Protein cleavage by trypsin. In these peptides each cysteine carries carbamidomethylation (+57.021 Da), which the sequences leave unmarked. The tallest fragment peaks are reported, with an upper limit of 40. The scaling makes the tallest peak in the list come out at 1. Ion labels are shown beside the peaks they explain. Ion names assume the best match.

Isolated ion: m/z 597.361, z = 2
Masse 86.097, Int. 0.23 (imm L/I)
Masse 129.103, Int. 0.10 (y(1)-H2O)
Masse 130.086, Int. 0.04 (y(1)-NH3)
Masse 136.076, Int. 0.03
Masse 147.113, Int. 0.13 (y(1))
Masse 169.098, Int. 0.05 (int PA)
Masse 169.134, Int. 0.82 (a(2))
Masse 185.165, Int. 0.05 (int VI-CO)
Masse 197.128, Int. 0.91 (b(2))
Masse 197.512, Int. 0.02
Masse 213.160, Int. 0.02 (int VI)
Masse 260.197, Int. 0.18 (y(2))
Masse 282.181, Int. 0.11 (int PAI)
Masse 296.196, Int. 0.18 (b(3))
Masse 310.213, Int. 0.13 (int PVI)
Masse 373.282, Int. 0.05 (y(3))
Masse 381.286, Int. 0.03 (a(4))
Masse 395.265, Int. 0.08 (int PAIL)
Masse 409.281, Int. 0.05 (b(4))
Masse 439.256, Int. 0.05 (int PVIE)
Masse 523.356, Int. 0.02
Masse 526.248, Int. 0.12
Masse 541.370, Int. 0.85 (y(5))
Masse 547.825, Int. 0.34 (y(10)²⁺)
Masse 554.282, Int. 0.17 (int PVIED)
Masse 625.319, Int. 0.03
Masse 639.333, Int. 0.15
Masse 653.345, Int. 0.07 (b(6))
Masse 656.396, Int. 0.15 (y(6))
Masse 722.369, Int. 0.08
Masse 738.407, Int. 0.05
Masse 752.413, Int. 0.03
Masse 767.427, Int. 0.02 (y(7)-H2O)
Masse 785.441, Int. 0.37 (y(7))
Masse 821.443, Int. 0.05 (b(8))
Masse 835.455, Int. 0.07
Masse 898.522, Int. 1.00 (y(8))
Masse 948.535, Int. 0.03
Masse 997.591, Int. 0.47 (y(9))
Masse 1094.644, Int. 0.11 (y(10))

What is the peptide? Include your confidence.
VPVIEDPAILK
Posterior probability: 99%